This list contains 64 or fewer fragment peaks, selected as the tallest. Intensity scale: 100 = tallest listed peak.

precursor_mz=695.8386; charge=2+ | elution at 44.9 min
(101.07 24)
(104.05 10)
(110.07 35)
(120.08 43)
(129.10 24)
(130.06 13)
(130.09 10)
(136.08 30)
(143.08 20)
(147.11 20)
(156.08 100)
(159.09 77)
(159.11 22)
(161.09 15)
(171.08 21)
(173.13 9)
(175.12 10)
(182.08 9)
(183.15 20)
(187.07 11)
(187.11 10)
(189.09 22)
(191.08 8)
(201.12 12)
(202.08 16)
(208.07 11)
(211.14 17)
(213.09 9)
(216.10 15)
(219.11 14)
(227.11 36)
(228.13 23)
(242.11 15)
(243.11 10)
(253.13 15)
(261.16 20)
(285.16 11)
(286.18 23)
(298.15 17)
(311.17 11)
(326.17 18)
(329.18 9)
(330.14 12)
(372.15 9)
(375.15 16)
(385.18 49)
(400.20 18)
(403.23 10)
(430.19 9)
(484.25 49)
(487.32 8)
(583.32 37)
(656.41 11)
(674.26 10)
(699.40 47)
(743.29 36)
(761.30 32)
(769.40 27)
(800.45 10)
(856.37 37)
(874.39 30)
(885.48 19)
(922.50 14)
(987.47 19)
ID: STADMWPDLINK
Confidence in the match: near certain
Mods: none | Chemical formula: C61H95N15O20S | Precursor error: +2.0 ppm
Ion assignments: immonium M at 104.05, y1-H2O at 129.10, y1-NH3 at 130.09, y1 at 147.11, immonium W at 159.09, a2 at 161.09, b2-H2O at 171.08, b2 at 189.09, b3-H2O at 242.11, y2 at 261.16, int(PDL) at 326.17, b4 at 375.15, y4 at 487.32, b6-H2O at 674.26, y6 at 699.40, y7 at 885.48

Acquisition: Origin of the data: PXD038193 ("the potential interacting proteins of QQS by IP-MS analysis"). Taxonomy: Arabidopsis thaliana. Sample conditions: material: anthers; time: flower stage 12-15; genotype: wild type; extract: anti-FLAG immunoprecipitation. enzyme=trypsin. The spectra come from LTQ, and fragmentation was by HCD.